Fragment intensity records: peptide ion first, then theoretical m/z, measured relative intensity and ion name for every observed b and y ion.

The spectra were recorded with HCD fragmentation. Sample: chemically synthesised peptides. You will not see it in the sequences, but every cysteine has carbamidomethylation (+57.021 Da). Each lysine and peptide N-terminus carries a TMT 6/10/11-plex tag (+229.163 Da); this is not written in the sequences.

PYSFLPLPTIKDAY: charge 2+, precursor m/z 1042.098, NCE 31
837.471 / 999 "b5"
1246.724 / 619 "y9"
724.387 / 549 "b4"
916.042 / 509 "b12^2"
1036.588 / 410 "y7"
838.487 / 300 "y5"
725.403 / 220 "y4"
577.318 / 210 "b3"
1047.608 / 210 "b7"
951.561 / 190 "b13^2"
490.286 / 180 "b2"
858.529 / 180 "b11^2"
1359.808 / 100 "y10"
1245.708 / 60 "b9"
934.524 / 50 "b6"
1149.672 / 50 "y8"
1358.792 / 40 "b10"
1506.877 / 40 "y11"

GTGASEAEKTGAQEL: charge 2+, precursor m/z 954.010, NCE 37
823.941 / 999 "b13^2"
888.462 / 929 "b14^2"
932.452 / 809 "b8"
732.373 / 789 "b6"
759.912 / 779 "b12^2"
645.359 / 709 "b9^2"
724.393 / 659 "b11^2"
516.298 / 569 "b4"
287.192 / 539 "b1"
975.567 / 500 "y7"
695.883 / 480 "b10^2"
388.239 / 470 "b2"
445.261 / 470 "b3"
803.410 / 440 "b7"
603.330 / 390 "b5"
1175.647 / 280 "y9"
1104.610 / 260 "y8"
1289.710 / 130 "b9"
1391.722 / 130 "y11"
1620.828 / 110 "y14"
1519.780 / 90 "y13"
1304.690 / 80 "y10"
132.102 / 70 "y1"
1518.816 / 60 "b12"

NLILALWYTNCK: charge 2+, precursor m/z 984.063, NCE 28
570.381 / 999 "b3"
754.502 / 869 "b5"
867.586 / 829 "b6"
1100.540 / 829 "y6"
683.465 / 729 "b4"
457.297 / 659 "b2"
914.460 / 629 "y5"
1284.661 / 599 "y8"
1397.745 / 599 "y9"
1213.624 / 509 "y7"
751.397 / 390 "y4"
344.213 / 360 "b1"
1053.666 / 280 "b7"
650.349 / 240 "y3"
376.276 / 210 "y1"
1510.829 / 200 "y10"
536.306 / 170 "y2"
1216.729 / 140 "b8"
1623.913 / 70 "y11"
1317.777 / 60 "b9"
1431.820 / 30 "b10"
1591.850 / 20 "b11"

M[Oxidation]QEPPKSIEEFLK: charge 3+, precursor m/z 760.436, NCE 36
823.500 / 999 "y10^2"
376.276 / 270 "y1"
894.513 / 180 "y5"
634.307 / 160 "b3"
636.428 / 160 "y3"
765.471 / 160 "y4"
774.974 / 150 "y9^2"
1094.630 / 150 "y7"
952.051 / 140 "y12^2"
489.360 / 110 "y2"
888.021 / 100 "y11^2"
1007.597 / 100 "y6"
377.206 / 70 "b1"
593.339 / 50 "b6^2"
636.855 / 50 "b7^2"
693.397 / 50 "b8^2"
505.264 / 40 "b2"
757.918 / 40 "b9^2"
895.974 / 40 "b11^2"
1548.940 / 30 "y9"
1645.993 / 30 "y10"
1903.094 / 30 "y12"
1451.887 / 20 "y8"

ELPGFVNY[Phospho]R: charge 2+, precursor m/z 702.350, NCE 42
359.213 / 999 "b1"
472.297 / 360 "b2"
175.119 / 250 "y1"
626.371 / 230 "b4"
932.403 / 200 "y7"
773.440 / 150 "b5"
835.350 / 90 "y6"
418.149 / 80 "y2"
532.192 / 60 "y3"
631.260 / 40 "y4"
778.328 / 40 "y5"
1045.487 / 30 "y8"
569.350 / 20 "b3"
986.551 / 20 "b7"
466.705 / 10 "y7^2"

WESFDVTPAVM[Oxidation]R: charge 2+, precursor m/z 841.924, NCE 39
894.419 / 999 "b5"
175.119 / 779 "y1"
416.250 / 649 "b1"
545.292 / 649 "b2"
1094.536 / 350 "b7"
993.488 / 310 "b6"
632.324 / 290 "b3"
779.393 / 140 "b4"
789.429 / 130 "y7"
1262.625 / 90 "b9"
1051.524 / 80 "y9"
589.313 / 30 "y5"
1361.694 / 30 "b10"
322.154 / 20 "y2"
1191.588 / 20 "b8"
421.223 / 10 "y3"
690.360 / 10 "y6"
904.456 / 10 "y8"

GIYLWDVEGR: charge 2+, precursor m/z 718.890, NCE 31
977.529 / 999 "b6"
460.251 / 949 "y4"
232.140 / 619 "y2"
1205.640 / 350 "b8"
676.423 / 340 "b4"
1037.505 / 250 "y8"
563.339 / 230 "b3"
1076.598 / 220 "b7"
400.276 / 200 "b2"
175.119 / 190 "y1"
287.192 / 150 "b1"
761.358 / 130 "y6"
862.502 / 130 "b5"
874.442 / 100 "y7"
575.278 / 80 "y5"
1150.589 / 40 "y9"

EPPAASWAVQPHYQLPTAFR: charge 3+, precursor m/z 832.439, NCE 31
832.468 / 999 "y7"
1229.643 / 100 "y10"
615.325 / 70 "y10^2"
782.425 / 50 "b6"
359.213 / 40 "b1"
591.325 / 40 "y5"
995.531 / 40 "y8"
764.407 / 30 "y13^2"
1039.541 / 30 "b8"
1069.052 / 30 "y19^2"
1266.668 / 30 "b10"
1138.609 / 20 "b9"
1357.701 / 20 "y11"
175.119 / 10 "y1"
566.799 / 10 "y9^2"
695.393 / 10 "b5"
704.409 / 10 "y6"

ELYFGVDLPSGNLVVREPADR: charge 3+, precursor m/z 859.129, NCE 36
761.920 / 999 "y14^2"
1053.545 / 999 "b7"
175.119 / 919 "y1"
359.213 / 440 "b1"
635.360 / 440 "b3"
458.236 / 400 "y4"
472.297 / 360 "b2"
839.450 / 280 "b5"
782.429 / 240 "b4"
1166.630 / 240 "b8"
705.378 / 200 "y13^2"
1201.134 / 200 "b20^2"
1052.545 / 160 "y19^2"
897.479 / 120 "y17^2"
938.518 / 120 "b6"
971.013 / 120 "y18^2"
1109.087 / 120 "y20^2"
587.278 / 80 "y5"
819.434 / 80 "y15^2"
1059.575 / 80 "b17^2"
1350.714 / 80 "b10"
1168.643 / 40 "y10"

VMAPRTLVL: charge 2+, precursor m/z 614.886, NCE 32
549.339 / 999 "b8^2"
329.239 / 660 "b1"
900.534 / 571 "y8"
392.739 / 410 "b5^2"
531.316 / 410 "b3"
499.805 / 321 "b7^2"
460.279 / 232 "b2"
231.170 / 214 "y2"
698.456 / 178 "y6"
769.493 / 178 "y7"
443.263 / 161 "b6^2"
132.102 / 54 "y1"
601.403 / 54 "y5"

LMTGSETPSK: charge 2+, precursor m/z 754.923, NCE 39
560.361 / 999 "y3"
343.254 / 919 "b1"
474.295 / 519 "b2"
376.276 / 440 "y1"
661.408 / 320 "y4"
848.439 / 290 "b6"
575.342 / 210 "b3"
719.396 / 180 "b5"
949.486 / 180 "b7"
632.364 / 150 "b4"
1035.552 / 120 "y8"
934.504 / 110 "y7"
1166.592 / 110 "y9"
463.308 / 90 "y2"
790.451 / 90 "y5"
877.483 / 80 "y6"

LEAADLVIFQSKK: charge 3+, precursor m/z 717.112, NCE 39
729.398 / 999 "b5"
842.482 / 636 "b6"
941.551 / 636 "b7"
376.276 / 545 "y1"
548.350 / 454 "y5^2"
710.968 / 454 "y8^2"
343.254 / 363 "b1"
472.297 / 363 "b2"
820.566 / 363 "y3"
604.892 / 272 "y6^2"
948.624 / 272 "y4"
1095.693 / 272 "y5"
410.786 / 182 "y3^2"
474.816 / 182 "y4^2"
543.334 / 182 "b3"
614.371 / 182 "b4"
654.426 / 182 "y7^2"
804.000 / 182 "y10^2"
839.519 / 182 "y11^2"
904.040 / 182 "y12^2"
1054.635 / 182 "b8"
1208.777 / 182 "y6"
733.534 / 91 "y2"
887.529 / 91 "b12^2"